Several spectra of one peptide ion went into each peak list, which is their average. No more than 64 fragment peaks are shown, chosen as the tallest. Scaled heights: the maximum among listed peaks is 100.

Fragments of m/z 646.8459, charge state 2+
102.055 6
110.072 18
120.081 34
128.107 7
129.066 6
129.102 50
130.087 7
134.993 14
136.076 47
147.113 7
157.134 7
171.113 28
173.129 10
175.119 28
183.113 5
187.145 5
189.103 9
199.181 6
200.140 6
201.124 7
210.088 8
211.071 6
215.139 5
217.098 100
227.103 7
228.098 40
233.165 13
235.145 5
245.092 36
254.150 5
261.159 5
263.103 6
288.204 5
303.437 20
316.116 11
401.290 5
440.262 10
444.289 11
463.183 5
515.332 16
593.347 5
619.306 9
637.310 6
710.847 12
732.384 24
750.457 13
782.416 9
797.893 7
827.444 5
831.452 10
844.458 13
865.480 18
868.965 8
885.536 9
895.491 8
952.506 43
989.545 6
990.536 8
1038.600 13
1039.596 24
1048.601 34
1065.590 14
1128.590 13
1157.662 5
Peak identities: 175.119 y1 +R | 288.204 y2 +L | 401.290 y3 +L | 750.457 y6 +SYV | 865.480 y7 +D | 952.506 y8 +S | 1065.590 y9 +I | 228.098 b2 +(+42.01)-AN | 210.088 b2-H2O | 211.071 b2-NH3 | 136.076 immonium Y
Peptide candidates: {"(+42.01)-ANISDSYVLLR": "confident"}
Modified residues: acetylation on the N-terminus; Monoisotopic mass: 1291.6772 Da; Share of listed intensity explained: 24%; Protein: SsrA-binding protein (smpB, P0A832)

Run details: Sample origin: Escherichia coli. The experiment used HCD for fragmentation.